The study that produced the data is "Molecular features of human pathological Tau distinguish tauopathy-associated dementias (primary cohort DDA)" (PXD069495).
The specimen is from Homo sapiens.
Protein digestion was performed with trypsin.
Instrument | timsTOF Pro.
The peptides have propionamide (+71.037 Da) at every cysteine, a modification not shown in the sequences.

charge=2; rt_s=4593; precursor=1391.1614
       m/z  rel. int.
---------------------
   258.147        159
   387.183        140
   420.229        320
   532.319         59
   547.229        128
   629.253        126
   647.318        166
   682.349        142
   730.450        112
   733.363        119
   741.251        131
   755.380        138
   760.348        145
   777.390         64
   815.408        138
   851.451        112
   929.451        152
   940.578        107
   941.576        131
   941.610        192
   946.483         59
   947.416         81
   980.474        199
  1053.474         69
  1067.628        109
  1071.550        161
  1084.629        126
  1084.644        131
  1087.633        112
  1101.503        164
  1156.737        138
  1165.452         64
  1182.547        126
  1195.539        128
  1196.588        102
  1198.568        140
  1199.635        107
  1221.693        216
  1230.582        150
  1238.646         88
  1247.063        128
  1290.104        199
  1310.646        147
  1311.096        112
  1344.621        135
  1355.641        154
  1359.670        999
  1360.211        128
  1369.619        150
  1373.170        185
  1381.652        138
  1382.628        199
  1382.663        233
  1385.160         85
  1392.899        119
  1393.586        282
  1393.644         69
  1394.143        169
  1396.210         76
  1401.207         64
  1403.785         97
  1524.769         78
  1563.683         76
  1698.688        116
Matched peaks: 532.319 = y5; 730.450 = y7; 940.578 = y9; 1084.629 = y11; 1221.693 = y12; 1524.769 = y14; 929.451 = y17^2; 258.147 = b3; 387.183 = b4; 777.390 = b7; 1053.474 = b9; 1067.628 = y11-NH3; 760.348 = b7-NH3; 1382.663 = prec-NH3^2
Best candidate: SAVEYNIFEGM(+15.99)ECHGSPLVVISQGK (90%)
Error: -2.4 ppm
Backbone bonds with an ion: 11 of 24
Source protein: Dihydropyrimidinase-related protein 1 (CRMP1, Q14194)
Position in protein: 427-451
Species: Homo sapiens
Precursor neutral mass: 2780.308 Da
Order taken from the database: S1-V3, Y5-I7, G10-M11, E12-C13, G15-S16, P17-L18, I21-K25